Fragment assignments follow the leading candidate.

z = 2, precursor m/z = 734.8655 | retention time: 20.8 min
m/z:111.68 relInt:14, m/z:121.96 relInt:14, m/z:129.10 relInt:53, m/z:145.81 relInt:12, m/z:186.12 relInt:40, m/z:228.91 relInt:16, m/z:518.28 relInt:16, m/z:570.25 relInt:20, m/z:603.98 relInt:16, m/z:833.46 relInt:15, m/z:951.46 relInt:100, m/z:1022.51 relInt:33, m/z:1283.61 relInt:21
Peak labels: 570.25 = y(4)+ | 951.46 = y(8)+ | 1022.51 = y(9)+ +A | 1283.61 = y(11)+ +FN | 186.12 = b(2)+ +GK | 518.28 = b(5)+ +FNA | 129.10 = y(1)-H2O+
Call: GKFNAPGNIMYEK 90%
Chemical formula: C66H101N17O19S; Monoisotopic mass: 1467.7180 Da; Precursor mass error: -1.1 ppm; Share of listed intensity explained: 77%; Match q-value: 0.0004; Species: Eubacterium maltosivorans; Neutral mass: 1467.716 Da; Order not fixed by the main ion series: G1-K2, F3-N4, P6-I9, M10-K13

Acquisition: The sample comes from Eubacterium maltosivorans. Eubacterium maltosivorans, a human gut bacterium, was grown on different quaternary amines (carnitine, choline, betaine) and a further condition to identify proteins such as trimethylamine methyltransferases and bacterial microcompartment proteins involved in their degradation. Each condition was done in two biological replicates and analysed by shotgun proteomics. Experimental condition: material: cells; medium: basal medium with 2.5 g/L peptone and 2.5 g/L yeast extract; time: late exponential phase. Enzyme: trypsin. Recorded with HCD fragmentation (instrument: Orbitrap Exploris 480).